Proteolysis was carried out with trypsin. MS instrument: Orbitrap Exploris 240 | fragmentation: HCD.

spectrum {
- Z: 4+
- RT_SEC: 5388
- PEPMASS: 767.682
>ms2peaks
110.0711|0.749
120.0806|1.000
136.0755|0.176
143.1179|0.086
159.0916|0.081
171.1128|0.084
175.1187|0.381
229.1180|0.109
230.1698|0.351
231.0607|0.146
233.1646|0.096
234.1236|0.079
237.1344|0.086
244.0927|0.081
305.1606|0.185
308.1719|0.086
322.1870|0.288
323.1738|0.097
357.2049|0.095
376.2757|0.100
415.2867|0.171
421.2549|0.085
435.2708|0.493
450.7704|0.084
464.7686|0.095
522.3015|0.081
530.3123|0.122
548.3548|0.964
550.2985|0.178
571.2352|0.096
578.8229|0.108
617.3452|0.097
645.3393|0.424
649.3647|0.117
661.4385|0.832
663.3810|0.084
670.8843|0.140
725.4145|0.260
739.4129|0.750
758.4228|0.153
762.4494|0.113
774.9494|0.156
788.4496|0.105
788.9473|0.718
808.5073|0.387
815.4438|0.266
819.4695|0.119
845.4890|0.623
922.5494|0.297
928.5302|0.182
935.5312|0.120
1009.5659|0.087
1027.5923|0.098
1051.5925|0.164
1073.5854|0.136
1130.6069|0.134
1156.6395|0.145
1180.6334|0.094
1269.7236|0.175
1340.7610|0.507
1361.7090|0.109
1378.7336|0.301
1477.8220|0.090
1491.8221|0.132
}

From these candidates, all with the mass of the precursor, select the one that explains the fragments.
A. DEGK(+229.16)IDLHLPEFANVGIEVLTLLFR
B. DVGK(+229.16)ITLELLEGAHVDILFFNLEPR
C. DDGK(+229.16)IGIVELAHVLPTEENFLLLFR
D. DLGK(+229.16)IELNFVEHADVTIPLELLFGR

Candidate C. Number of matched b and y ions: 4 for A, 1 for B, 30 for C and 3 for D.

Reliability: 0.99
Identified fragments: 120.0806 imm(F); 548.3548 y_4; 661.4385 y_5; 739.4129 b_12^2; 110.0711 imm(H); 788.9473 b_13^2; 845.4890 b_14^2; 1340.7610 b_11; 435.2708 y_3; 645.3393 b_4; 808.5073 y_6; 175.1187 y_1; 230.1698 whole tag; 1378.7336 y_11; 922.5494 y_7; 322.1870 y_2; 815.4438 b_6; 305.1606 y_2-NH3; 928.5302 b_7; 1269.7236 b_10; 415.2867 internal GK(+229.16); 1051.5925 y_8; 758.4228 b_5; 231.0607 b_2; 1156.6395 b_9; 670.8843 b_11^2; 1073.5854 b_18^2; 1130.6069 b_19^2; 1491.8221 y_12; 530.3123 internal DGK(+229.16); 935.5312 b_16-H2O^2; 229.1180 internal VE; 1361.7090 y_11-NH3; 578.8229 b_9^2; 1027.5923 b_8; 617.3452 a_4; 323.1738 b_4^2; 571.2352 internal PTEEN; 464.7686 b_7^2; 1180.6334 y_9; 1477.8220 b_12; 143.1179 internal IG-CO; 237.1344 internal HV; 308.1719 internal AHV; 421.2549 internal LAHV; 171.1128 internal IG; 244.0927 internal EN